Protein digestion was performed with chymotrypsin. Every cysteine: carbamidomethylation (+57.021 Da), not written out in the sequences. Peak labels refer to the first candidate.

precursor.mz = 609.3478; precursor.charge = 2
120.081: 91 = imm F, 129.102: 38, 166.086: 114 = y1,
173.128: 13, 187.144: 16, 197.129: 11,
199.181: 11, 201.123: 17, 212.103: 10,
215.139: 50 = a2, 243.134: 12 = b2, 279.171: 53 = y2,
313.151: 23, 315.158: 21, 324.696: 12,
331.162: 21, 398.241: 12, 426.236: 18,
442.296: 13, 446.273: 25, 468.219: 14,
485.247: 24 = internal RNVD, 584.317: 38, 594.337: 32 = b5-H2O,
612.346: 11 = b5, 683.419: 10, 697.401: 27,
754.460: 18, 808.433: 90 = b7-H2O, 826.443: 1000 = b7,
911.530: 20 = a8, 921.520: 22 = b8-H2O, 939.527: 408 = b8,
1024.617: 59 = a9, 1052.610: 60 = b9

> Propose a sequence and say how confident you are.
EIVRNVDIIF
Estimated probability: 99%
Other possibilities: none close

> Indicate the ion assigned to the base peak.
For m/z 826.443, the assignment is b7: the first 7 residues (EIVRNVD), charge 1+.

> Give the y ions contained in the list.
y1 and y2.